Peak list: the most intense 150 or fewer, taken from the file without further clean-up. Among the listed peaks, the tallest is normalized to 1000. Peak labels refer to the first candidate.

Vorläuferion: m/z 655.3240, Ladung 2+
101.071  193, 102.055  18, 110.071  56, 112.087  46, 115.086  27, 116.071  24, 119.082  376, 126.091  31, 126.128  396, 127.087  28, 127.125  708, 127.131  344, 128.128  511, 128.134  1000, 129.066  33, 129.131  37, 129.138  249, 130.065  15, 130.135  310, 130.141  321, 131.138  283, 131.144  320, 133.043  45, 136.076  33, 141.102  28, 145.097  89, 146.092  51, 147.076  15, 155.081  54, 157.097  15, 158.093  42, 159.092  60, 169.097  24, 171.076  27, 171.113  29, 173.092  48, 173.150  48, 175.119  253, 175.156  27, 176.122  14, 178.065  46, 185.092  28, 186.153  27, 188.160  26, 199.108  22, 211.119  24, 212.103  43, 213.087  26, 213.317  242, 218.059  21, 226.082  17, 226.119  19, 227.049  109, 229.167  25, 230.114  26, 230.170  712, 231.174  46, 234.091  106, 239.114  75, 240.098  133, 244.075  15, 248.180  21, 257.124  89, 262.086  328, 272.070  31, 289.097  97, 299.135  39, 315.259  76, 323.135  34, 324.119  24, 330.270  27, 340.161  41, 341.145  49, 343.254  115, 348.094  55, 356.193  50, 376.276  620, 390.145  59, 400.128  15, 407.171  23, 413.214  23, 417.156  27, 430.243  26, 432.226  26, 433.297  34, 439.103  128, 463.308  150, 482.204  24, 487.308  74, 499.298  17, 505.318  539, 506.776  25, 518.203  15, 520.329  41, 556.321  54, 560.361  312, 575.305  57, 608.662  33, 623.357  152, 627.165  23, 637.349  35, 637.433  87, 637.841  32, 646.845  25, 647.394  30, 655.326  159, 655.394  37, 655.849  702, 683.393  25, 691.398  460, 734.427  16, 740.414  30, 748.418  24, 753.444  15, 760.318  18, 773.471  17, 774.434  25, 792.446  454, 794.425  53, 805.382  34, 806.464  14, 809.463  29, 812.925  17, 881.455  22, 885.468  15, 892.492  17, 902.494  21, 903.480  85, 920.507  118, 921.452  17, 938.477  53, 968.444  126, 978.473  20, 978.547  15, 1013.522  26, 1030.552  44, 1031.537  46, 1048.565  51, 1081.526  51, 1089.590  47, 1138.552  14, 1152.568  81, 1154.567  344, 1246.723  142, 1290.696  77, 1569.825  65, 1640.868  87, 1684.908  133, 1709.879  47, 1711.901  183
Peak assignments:
  101.071 Q immonium
  102.055 E immonium
  126.128 reporter
  127.125 reporter
  127.131 reporter
  128.128 reporter
  128.134 reporter
  129.131 reporter
  129.138 reporter
  130.135 reporter
  130.141 reporter
  131.138 reporter
  131.144 reporter
  133.043 C(cam) immonium
  159.092 W immonium
  230.170 cleaved tag
  231.174 cleaved tag isotope
  234.091 a(2)
  244.075 b(2)-H2O
  262.086 b(2)
  376.276 y(1)
  390.145 b(3)
  417.156 int C[Carbamidomethyl]QQ
  487.308 y(2)-H2O
  505.318 y(2)
  518.203 b(4)
  655.326 p(2+)
  691.398 y(3)
  774.434 y(4)-H2O
  792.446 y(4)
  902.494 y(5)-H2O
  903.480 y(5)-NH3
  920.507 y(5)
  1030.552 y(6)-H2O
  1031.537 y(6)-NH3
  1048.565 y(6)
Matches:
- TC[Carbamidomethyl]QQTWEK[TMT6plex]: 99%
Modifications: carbamidomethylation on C2 and a TMT 6/10/11-plex tag on K8
Chemical formula: C53[13C]4H89N14[15N]O18S
Calculated mass: 1308.6335 Da
Explained intensity: 55%
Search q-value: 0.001
Source protein: V-type proton ATPase subunit C 1 (ATP6V1C1, P21283)
Position in protein: 14-21
Species: Homo sapiens
Neutral mass: 1308.633 Da
Residues the ladder does not order: T1-C2

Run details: The sample material stems from Homo sapiens. Proteins were subjected to digestion with trypsin. Acquisition was done on Q Exactive HF-X. Peaks come from MaxQuant's processed lists, in which most multiply charged fragments are given as 1+.